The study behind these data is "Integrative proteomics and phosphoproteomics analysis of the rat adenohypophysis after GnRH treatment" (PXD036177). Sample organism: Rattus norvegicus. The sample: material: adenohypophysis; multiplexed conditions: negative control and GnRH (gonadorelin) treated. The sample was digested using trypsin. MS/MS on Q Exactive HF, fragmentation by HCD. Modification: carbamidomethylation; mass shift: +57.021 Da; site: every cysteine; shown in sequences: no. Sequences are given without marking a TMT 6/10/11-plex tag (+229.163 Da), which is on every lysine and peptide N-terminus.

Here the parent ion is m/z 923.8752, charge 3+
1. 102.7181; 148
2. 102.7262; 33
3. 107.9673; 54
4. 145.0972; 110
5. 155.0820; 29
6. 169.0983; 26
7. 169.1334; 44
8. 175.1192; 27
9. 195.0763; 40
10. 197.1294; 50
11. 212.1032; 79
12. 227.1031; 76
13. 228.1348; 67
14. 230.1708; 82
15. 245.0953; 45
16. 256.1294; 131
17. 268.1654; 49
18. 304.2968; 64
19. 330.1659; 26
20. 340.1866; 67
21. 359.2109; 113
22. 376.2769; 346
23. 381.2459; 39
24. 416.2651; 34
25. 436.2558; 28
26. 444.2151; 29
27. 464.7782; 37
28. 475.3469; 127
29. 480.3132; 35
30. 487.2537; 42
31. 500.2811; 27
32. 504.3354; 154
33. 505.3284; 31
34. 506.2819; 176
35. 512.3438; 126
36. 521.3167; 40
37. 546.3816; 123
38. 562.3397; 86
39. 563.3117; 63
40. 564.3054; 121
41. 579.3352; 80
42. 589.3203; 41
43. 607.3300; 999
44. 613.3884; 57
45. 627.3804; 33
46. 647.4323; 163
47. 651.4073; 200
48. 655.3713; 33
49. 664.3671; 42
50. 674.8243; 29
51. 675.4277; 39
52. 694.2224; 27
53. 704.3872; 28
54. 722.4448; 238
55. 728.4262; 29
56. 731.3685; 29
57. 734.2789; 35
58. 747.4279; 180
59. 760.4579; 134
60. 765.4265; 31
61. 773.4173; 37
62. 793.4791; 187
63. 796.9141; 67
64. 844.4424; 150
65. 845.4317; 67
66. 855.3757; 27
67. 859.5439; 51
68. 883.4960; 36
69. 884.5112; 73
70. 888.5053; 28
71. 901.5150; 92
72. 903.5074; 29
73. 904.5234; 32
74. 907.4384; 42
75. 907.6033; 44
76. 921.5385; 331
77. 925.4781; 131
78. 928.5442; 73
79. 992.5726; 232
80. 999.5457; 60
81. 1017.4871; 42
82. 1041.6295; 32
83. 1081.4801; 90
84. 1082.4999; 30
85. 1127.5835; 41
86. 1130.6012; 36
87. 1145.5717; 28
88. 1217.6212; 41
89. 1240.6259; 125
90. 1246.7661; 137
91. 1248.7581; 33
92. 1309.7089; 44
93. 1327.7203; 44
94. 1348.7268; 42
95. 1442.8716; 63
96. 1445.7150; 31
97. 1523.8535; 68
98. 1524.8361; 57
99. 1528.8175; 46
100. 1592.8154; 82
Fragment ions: 376.28 y1+; 647.43 y4+; 1246.77 y9+; 475.35 y2+; 546.38 y3+; 564.31 b8++; 230.17 tag ion; 884.51 b6+; 1523.85 b12+; 1442.87 y11+; 999.55 b7+; 1327.72 b10+; 1309.71 b10-H2O+; 664.37 b10++; 1127.58 b8+; 480.31 b2+; 655.37 b10-H2O++; 704.39 b11-NH3++; 500.28 b7++
Call: IHGFTVN(deam)QVTPVPELFLTAVK
Confidence: secure
Other candidates: n/a
Modifications: deamidation on N7
Monoisotopic mass: 2768.5882 Da
Error: +5.6 ppm
Protein match: Presequence protease, mitochondrial (Pitrm1, A0A0G2K6D5)
Location: 45-65
Organism: Rattus norvegicus
Neutral mass: 2768.604 Da